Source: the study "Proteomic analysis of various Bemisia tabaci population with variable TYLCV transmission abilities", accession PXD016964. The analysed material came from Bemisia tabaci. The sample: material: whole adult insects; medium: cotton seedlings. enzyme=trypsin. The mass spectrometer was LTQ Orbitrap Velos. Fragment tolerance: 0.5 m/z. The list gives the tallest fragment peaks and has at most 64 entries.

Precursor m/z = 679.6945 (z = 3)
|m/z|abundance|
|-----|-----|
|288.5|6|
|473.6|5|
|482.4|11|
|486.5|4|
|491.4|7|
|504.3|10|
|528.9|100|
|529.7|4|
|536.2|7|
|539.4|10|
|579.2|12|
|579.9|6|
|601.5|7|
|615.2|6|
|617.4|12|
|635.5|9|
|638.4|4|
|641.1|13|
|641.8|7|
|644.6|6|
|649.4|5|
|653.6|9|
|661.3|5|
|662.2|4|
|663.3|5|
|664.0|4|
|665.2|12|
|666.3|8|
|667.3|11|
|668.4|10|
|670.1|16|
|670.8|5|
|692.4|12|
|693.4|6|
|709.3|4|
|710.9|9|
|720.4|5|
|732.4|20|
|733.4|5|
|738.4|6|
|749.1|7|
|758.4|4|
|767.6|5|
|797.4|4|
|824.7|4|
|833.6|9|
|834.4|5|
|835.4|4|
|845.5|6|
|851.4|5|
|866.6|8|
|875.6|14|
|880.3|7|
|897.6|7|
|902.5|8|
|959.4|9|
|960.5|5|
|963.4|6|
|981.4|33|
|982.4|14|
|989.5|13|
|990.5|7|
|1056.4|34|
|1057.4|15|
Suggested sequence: DKKPFTYTPGGLDLSEIR [very high]
Modified residues: none
Elemental formula: C92H145N23O29
Theoretical neutral mass: 2036.0579 Da
Precursor error: +1.9 ppm
Intensity explained: 56%
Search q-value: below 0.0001
Protein match: PDZ domain-containing protein (BEMITA_LOCUS6647, A0A9P0A9I9)
Protein positions: 1328-1345
Precursor neutral mass: 2036.062 Da
Annotated peaks: 504.3 y4, 617.4 y5, 732.4 y6, 845.5 y7, 902.5 y8, 959.4 y9, 1056.4 y10, 528.9 y10++, 579.2 y11++, 833.6 y15++, 897.6 y16++, 880.3 b7, 981.4 b8, 653.6 b12++, 710.9 b13++, 767.6 b14++, 875.6 b16++, 963.4 b8-H2O, 866.6 b16-H2O++, 733.4 y6 iso1, 960.5 y9 iso1, 982.4 b8 iso1, 1057.4 y10 iso1